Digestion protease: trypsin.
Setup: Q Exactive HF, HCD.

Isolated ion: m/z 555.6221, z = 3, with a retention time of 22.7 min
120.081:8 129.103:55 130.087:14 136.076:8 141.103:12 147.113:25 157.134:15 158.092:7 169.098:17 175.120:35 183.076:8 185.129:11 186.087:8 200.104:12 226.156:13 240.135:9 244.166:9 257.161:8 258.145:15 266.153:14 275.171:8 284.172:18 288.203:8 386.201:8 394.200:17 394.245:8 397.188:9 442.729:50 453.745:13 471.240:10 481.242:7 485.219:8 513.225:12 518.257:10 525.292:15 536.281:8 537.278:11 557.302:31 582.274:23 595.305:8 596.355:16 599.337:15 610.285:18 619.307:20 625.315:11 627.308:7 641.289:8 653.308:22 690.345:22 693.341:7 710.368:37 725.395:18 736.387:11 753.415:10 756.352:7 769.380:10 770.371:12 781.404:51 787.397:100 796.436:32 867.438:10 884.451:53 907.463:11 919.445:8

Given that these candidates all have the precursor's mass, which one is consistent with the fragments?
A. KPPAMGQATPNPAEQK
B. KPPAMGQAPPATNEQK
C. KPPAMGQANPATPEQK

The answer is B, KPPAMGQAPPATNEQK.

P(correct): 99%
Matched peaks: 147.113: y(1); 275.171: y(2); 518.257: y(4); 619.307: y(5); 690.345: y(6); 787.397: y(7); 394.200: y(7)^2; 884.451: y(8); 442.729: y(8)^2; 226.156: b(2); 394.245: b(4); 525.292: b(5); 710.368: b(7); 781.404: b(8); 129.103: y(1)-H2O; 130.087: y(1)-NH3; 257.161: y(2)-H2O; 258.145: y(2)-NH3; 386.201: y(3)-H2O; 769.380: y(7)-H2O; 770.371: y(7)-NH3; 627.308: y(12)-H2O^2; 693.341: b(7)-NH3; 753.415: a(8); 141.103: PA-CO internal; 158.092: GQ-CO internal; 169.098: PA internal; 186.087: GQ internal; 200.104: QA internal; 397.188: PPAM internal; 481.242: PPATN internal; 485.219: PAMGQ internal; 582.274: PPAMGQ internal; 610.285: PPATNE internal; 641.289: PATNEQ internal